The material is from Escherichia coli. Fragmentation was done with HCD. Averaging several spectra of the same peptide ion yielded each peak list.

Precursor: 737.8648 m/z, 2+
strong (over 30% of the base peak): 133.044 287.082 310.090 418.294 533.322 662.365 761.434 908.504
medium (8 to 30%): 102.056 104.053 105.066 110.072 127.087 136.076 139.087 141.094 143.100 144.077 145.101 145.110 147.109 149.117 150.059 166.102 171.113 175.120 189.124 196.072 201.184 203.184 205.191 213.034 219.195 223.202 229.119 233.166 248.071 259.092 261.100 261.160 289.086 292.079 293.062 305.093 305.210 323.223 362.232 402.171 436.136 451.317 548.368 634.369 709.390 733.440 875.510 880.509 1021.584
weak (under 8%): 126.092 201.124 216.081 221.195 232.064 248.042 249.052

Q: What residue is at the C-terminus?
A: M, that is, methionine.

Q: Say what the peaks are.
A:
ion	m/z
y_1+ +M	150.059
y_2+ +C(cam)	310.090
b_1+ +(itraq8)-I	418.294
b_2+ +D	533.322
b_3+ +E	662.365
b_4+ +V	761.434
b_5+ +F	908.504
b_6+ +I	1021.584
y_2-H2O+	292.079
y_4-H2O+	436.136
a_3+	634.369
a_4+	733.440
a_5+	880.509
int(GSC(cam)-H2O)	287.082
int(GSC(cam))	305.093
imm. E	102.056
imm. M	104.053
imm. C(cam)	133.044
cleaved tag	305.210

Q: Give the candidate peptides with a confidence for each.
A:
1. (itraq8)-IDEVFIGSC(cam)M: very high, 99%

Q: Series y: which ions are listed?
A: y1 and y2.

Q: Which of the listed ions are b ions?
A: b1, b2, b3, b4, b5 and b6.